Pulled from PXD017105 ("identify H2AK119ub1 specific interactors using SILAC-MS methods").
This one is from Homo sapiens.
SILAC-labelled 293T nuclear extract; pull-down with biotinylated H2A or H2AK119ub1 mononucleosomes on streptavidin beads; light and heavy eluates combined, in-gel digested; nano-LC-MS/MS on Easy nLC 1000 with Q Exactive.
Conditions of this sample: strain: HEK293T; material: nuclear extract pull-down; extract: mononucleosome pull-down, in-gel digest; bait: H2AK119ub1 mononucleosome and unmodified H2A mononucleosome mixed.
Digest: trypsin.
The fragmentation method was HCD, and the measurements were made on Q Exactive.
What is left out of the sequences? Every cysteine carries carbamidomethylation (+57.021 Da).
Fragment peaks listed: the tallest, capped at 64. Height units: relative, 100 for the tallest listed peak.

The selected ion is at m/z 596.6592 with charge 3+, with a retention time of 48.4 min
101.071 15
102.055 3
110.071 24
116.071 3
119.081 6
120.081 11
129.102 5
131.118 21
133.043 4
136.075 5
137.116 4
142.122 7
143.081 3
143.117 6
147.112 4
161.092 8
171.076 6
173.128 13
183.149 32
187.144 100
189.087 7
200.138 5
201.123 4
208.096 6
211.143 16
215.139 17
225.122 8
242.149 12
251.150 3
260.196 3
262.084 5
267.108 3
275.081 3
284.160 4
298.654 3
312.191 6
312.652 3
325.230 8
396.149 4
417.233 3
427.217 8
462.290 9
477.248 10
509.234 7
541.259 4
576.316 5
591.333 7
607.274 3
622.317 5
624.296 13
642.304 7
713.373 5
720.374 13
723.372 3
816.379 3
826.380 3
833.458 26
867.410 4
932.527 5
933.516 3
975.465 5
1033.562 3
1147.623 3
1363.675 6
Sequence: TIPLTDNTVIEEHLGK[+8.0142]
Match confidence: 99%
Alternative assignments: nothing close
Precursor error: +0.1 ppm | Share of listed intensity explained: 59% | Cleavages seen: 9 of 15 | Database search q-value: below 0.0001 | Organism: Homo sapiens | Order not shown by the fragments: T1-I2, L4-D6, N7-T8, L14-K16
Fragment ions: E immonium (102.055), H immonium (110.071), y1-H2O (137.116), int(TV-CO) (173.128), int(IP-CO) (183.149), a2 (187.144), int(TV) (201.123), int(IP) (211.143), b2 (215.139), int(HL) (251.150), int(EH) (267.108), b3 (312.191), y3 (325.230), int(EEH) (396.149), y7++ (417.233), int(PLTD) (427.217), y4 (462.290), int(IEEH) (509.234), int(PLTDN) (541.259), y5 (591.333), int(PLTDNT) (642.304), y6 (720.374), b13-H2O++ (723.372), y7 (833.458), y8 (932.527), y10 (1147.623)